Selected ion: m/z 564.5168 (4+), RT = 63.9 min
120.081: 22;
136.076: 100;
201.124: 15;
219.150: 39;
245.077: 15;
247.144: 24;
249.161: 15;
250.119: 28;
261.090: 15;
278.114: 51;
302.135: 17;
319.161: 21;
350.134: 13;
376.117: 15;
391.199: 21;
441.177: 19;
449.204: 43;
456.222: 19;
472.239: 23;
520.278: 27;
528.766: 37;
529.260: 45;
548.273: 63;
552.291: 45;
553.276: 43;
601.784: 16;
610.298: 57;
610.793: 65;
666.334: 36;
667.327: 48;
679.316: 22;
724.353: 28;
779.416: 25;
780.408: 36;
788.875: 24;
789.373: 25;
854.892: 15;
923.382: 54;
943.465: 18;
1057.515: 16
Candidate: VFSDVMEDLYNYINPHNGK - very strong, 99%
Modified residues: none
Chemical formula: C101H147N25O32S
Cleavages seen: 11 of 18
Source protein: Ribonucleoside-diphosphate reductase large subunit (RRM1, P23921)
Taxon: Homo sapiens
Precursor neutral mass: 2254.038 Da
Order taken from the database: V1-F2, S3-D4, N11-Y12, P15-K19
Peak labels:
120.081: 22 Imm-F;
136.076: 100 Imm-Y;
201.124: 15 ?;
219.150: 39 a2+;
245.077: 15 internal ED;
247.144: 24 b2+;
249.161: 15 ?;
250.119: 28 internal YN-CO;
261.090: 15 internal ME;
278.114: 51 internal YN;
302.135: 17 internal SDV;
319.161: 21 ?;
350.134: 13 internal FSD;
376.117: 15 internal MED;
391.199: 21 internal LYN;
441.177: 19 internal YNY;
449.204: 43 b4+;
456.222: 19 ?;
472.239: 23 ?;
520.278: 27 a5+;
528.766: 37 y9++;
529.260: 45 ?;
548.273: 63 b5+;
552.291: 45 y5+;
553.276: 43 ?;
601.784: 16 y10-NH3++;
610.298: 57 y10++;
610.793: 65 ?;
666.334: 36 y6+;
667.327: 48 ?;
679.316: 22 b6+;
724.353: 28 y12++;
779.416: 25 y7+;
780.408: 36 ?;
788.875: 24 y13++;
789.373: 25 y13++ isotope;
854.892: 15 ?;
923.382: 54 b8+;
943.465: 18 ?;
1057.515: 16 ?

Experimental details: The sample analysed here came from Homo sapiens. Proteolysis: trypsin. Fragmentation method: HCD.